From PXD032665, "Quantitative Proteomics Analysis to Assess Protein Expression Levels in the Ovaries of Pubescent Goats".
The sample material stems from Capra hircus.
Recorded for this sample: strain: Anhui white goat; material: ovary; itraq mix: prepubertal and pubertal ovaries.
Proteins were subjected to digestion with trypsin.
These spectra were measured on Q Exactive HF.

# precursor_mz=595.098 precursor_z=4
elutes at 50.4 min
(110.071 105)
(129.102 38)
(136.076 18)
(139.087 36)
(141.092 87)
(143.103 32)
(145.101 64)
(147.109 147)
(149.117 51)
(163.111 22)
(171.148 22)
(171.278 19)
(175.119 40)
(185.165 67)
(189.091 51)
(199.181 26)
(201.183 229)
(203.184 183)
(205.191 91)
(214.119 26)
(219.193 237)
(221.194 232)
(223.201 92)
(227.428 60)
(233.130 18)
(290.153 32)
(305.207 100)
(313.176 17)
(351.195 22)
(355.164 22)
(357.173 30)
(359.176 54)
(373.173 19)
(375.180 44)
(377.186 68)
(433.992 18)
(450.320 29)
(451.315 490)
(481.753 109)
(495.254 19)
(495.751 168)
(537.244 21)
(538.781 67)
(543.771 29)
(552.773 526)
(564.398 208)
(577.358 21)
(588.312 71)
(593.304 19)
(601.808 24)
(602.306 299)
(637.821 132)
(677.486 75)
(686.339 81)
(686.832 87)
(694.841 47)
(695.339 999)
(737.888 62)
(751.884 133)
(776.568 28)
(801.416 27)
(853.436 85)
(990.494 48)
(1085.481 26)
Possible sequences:
1. [iTRAQ8plex]-GTMTTGHNVADLVVILK[iTRAQ8plex] [firm, 99%]
Chemical formula: C91[13C]14H181N27[15N]2O30S
Calculated mass: 2376.3660 Da
Backbone bonds with an ion: 11 of 16
Taxon: Capra hircus
Order not fixed by the main ion series: G1-G6
Peak labels: 451.315: y1, 564.398: y2, 677.486: y3, 853.436: b6, 990.494: b7, 495.751: b7++, 552.773: b8++, 602.306: b9++, 637.821: b10++, 695.339: b11++, 751.884: b12++, 801.416: b13++, 543.771: b8-H2O++, 593.304: b9-H2O++, 686.339: b11-H2O++, 686.832: b11-NH3++, 214.119: NV internal, 110.071: imm H